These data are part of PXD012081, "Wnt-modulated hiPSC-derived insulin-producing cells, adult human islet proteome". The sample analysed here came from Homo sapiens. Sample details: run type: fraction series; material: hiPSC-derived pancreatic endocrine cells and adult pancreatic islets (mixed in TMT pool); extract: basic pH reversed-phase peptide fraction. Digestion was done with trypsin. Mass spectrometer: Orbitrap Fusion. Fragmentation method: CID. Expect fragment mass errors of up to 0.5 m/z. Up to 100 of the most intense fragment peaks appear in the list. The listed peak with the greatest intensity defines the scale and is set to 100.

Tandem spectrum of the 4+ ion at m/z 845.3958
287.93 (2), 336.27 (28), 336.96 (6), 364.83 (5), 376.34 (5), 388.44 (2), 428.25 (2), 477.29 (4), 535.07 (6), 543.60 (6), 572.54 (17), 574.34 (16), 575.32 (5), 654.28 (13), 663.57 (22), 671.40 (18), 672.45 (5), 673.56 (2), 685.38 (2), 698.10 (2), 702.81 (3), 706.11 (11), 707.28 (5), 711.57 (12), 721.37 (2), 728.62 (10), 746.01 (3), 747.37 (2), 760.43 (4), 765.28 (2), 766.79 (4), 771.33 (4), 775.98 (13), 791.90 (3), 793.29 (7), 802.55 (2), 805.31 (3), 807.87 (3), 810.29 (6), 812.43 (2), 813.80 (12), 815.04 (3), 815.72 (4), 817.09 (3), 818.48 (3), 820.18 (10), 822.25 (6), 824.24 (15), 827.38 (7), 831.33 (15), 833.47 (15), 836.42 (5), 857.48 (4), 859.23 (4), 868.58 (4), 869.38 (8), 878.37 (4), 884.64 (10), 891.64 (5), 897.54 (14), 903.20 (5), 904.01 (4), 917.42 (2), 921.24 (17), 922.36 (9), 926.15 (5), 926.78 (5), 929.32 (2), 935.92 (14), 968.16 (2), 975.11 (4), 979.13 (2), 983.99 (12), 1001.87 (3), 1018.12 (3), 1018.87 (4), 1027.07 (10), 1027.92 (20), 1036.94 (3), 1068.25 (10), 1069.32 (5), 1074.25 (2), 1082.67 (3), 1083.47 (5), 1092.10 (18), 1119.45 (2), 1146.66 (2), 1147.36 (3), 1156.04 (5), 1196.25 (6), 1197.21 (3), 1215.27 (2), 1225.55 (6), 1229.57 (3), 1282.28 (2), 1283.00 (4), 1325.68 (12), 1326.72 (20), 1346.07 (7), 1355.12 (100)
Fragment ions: 477.29 -> y2 +TK[TMT6plex]; 574.34 -> y3 +P; 671.40 -> y4 +P; 336.27 -> y4(2+); 572.54 -> y9(2+); 711.57 -> y11(2+) +DY; 775.98 -> y12(2+) +E; 833.47 -> y13(2+) +D; 869.38 -> y14(2+) +A; 983.99 -> y16(2+) +DD; 1092.10 -> y18(2+) +ES; 1156.04 -> y19(2+) +Q; 1229.57 -> y20(2+) +F; 820.18 -> y20(3+); 428.25 -> b2 +[TMT6plex]-VV; 706.11 -> b4 +DY; 793.29 -> b5 +S; 921.24 -> b6 +Q; 1068.25 -> b7 +F; 1325.68 -> b9 +QE; 824.24 -> y13-H2O(2+); 654.28 -> y4-NH3 or y10(2+); 728.62 -> y18(3+) or y5; 1027.92 -> b16-H2O(2+) or y17(2+); 575.32 -> y3 iso1; 672.45 -> y4 iso1; 707.28 -> b4 iso1; 922.36 -> b6 iso1; 1069.32 -> b7 iso1
Candidate: [TMT6plex]-VVDYSQFQESDDADEDYGRDSGPPTK[TMT6plex]
Probability correct: 99%
Other candidates: -
Mods: a TMT 6/10/11-plex tag on the N-terminus and a TMT 6/10/11-plex tag on K26
Chemical formula: C139[13C]8H218N34[15N]2O55
Explained intensity: 43%
Protein's organism: Homo sapiens